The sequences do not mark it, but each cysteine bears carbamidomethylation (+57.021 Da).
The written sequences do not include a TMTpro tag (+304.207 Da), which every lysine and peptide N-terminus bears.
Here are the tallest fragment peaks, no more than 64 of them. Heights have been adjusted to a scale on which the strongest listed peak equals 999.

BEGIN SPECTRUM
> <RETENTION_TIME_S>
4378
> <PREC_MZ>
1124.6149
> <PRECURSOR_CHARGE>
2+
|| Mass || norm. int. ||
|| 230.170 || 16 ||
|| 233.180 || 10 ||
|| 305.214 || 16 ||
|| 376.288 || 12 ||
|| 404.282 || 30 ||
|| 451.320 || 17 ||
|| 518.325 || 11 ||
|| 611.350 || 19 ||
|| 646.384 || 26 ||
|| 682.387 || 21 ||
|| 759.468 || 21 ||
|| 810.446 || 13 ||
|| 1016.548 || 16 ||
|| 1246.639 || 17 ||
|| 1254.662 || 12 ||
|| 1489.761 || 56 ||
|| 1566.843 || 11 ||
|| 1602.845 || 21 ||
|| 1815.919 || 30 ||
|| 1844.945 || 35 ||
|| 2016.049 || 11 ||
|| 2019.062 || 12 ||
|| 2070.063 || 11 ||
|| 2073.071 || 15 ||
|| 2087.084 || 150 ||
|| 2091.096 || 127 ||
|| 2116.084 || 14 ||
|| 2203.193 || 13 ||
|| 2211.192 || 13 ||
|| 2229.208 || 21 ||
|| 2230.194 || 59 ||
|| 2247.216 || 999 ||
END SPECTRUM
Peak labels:
ion	m/z
whole tag	305.214
a1	376.288
b1	404.282
y1	451.320
b2	518.325
y2	611.350
b3	646.384
y3	682.387
b4	759.468
y4	810.446
y8	1246.639
b9	1254.662
y11	1489.761
b12	1566.843
y12	1602.845
y14	1844.945
ID: VNQIGSVTEAIQACK, carrying a sodium ion in place of a proton (+21.982 Da) at an undetermined site
Confidence: probable, 90%
Alternatives: n/a
Protein's organism: Rattus norvegicus
Precursor neutral mass: 2247.215 Da

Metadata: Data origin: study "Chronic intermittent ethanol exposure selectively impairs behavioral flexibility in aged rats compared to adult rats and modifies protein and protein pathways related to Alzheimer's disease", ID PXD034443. Biological source: Rattus norvegicus. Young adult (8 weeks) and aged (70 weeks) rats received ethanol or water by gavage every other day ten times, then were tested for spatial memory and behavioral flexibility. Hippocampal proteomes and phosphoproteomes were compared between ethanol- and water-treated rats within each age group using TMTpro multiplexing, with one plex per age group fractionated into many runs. Sample details: material: hippocampus; time: aged (70 weeks old at start); tmt mix: ethanol gavage and water gavage rats; fraction: 8. The protease here was trypsin. Instrument for these spectra: Q Exactive HF.